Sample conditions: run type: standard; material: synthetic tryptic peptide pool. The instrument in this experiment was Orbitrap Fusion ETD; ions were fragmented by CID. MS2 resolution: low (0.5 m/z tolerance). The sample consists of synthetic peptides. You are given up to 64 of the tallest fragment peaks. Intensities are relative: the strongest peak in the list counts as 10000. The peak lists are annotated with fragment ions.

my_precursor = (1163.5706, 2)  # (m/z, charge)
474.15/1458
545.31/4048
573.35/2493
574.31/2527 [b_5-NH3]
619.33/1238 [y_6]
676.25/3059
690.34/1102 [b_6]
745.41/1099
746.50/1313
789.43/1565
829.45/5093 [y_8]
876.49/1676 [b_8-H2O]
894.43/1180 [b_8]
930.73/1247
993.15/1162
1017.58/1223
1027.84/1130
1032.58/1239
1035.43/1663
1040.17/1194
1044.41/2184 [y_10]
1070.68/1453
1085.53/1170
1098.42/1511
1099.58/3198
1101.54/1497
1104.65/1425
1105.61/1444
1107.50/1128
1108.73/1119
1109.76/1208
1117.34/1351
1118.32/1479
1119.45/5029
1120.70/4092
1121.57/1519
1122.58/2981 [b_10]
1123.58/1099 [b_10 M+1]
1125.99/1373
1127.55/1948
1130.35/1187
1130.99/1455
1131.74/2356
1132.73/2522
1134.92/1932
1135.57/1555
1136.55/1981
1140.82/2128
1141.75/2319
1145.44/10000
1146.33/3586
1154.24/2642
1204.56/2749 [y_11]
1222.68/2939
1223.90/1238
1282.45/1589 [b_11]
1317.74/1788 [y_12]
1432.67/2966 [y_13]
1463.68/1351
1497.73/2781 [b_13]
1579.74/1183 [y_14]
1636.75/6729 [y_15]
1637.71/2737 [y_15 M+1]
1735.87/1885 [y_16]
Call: NYEALVGFDLC(cam)NTPLSSVAQK
Probability: 99%
Mass error: -1.9 ppm | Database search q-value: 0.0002 | Measured neutral mass: 2325.127 Da